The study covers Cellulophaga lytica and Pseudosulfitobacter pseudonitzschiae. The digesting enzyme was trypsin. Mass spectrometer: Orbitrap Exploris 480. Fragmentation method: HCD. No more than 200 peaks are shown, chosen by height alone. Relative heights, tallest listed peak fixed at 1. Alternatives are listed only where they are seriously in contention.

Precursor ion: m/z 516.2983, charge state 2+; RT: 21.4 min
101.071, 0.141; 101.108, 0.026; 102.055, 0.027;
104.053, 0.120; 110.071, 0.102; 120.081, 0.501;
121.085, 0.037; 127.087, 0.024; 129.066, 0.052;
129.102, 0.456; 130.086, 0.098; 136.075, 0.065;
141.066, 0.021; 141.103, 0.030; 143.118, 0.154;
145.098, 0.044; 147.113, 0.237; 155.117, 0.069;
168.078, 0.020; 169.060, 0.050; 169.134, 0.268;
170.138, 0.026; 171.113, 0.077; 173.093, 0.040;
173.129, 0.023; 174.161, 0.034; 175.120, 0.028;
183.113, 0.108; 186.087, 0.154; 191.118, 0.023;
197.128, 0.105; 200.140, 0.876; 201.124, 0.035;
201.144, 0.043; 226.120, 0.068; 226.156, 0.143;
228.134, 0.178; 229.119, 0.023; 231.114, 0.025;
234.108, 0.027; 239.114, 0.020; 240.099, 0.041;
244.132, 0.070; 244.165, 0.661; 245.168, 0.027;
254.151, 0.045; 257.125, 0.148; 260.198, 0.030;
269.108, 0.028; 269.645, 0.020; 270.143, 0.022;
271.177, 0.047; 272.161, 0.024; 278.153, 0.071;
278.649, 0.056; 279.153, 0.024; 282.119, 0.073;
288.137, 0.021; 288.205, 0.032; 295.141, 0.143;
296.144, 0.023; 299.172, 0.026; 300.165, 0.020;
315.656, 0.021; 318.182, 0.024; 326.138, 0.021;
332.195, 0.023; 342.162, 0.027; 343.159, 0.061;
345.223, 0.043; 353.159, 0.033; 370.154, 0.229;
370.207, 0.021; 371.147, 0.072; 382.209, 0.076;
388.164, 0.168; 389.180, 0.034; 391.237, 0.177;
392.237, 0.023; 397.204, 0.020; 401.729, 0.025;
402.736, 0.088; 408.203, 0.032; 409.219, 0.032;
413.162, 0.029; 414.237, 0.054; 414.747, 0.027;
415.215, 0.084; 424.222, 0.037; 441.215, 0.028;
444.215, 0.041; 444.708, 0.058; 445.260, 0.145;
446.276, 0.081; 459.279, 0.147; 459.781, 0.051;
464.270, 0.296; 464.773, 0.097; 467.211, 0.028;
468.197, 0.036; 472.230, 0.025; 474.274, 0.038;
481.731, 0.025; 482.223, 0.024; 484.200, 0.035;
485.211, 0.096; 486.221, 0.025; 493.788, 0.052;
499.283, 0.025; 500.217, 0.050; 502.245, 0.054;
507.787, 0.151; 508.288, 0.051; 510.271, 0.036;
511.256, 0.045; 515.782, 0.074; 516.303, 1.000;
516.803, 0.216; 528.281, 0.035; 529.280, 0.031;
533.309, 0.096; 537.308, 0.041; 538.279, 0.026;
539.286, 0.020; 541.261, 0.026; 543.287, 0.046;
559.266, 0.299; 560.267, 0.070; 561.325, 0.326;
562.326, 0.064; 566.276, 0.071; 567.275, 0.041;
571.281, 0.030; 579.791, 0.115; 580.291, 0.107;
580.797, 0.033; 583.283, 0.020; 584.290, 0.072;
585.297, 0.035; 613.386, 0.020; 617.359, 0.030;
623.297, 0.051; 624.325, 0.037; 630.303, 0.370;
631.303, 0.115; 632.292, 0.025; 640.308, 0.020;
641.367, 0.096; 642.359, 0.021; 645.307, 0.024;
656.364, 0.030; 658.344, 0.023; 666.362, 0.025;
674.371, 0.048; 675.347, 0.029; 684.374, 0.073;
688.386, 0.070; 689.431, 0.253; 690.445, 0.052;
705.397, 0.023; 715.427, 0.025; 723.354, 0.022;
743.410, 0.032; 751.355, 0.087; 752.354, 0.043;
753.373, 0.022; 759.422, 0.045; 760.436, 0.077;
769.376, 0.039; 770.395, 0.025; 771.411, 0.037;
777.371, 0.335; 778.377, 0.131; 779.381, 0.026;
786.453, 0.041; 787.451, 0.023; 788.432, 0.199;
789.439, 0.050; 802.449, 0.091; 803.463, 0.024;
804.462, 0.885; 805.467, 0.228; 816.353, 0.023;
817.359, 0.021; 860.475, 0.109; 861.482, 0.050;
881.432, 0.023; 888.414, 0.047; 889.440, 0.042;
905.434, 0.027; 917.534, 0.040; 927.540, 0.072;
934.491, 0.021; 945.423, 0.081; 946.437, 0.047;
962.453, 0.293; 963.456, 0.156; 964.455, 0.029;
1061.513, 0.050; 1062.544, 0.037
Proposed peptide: NIDKGLFPK (near certain, 99%)
Formula: C48H78N12O13; Error: +0.9 ppm; From protein: Phosphoribosylformylglycinamidine cyclo-ligase (Celly_0394, F0RIA3); Species: Cellulophaga lytica; Precursor neutral mass: 1030.582 Da
Fragment ions:
147.113	y1
244.165	y2
391.237	y3
689.431	y6
345.223	y6++
804.462	y7
402.736	y7++
917.534	y8
459.279	y8++
228.134	b2
343.159	b3
528.281	b5
641.367	b6
788.432	b7
129.102	y1-H2O
130.086	y1-NH3
226.156	y2-H2O
786.453	y7-H2O
326.138	b3-NH3
510.271	b5-H2O
511.256	b5-NH3
624.325	b6-NH3
771.411	b7-NH3
200.140	a2
760.436	a7
507.787	precursor-NH3++
318.182	int. GLF
414.237	int. IDKG
446.276	int. KGLF
101.108	imm. K
120.081	imm. F
121.085	imm. F isotope
201.144	a2 isotope
245.168	y2 isotope
392.237	y3 isotope
459.781	y8++ isotope
508.288	precursor-NH3++ isotope
787.451	y7-H2O isotope
789.439	b7 isotope
805.467	y7 isotope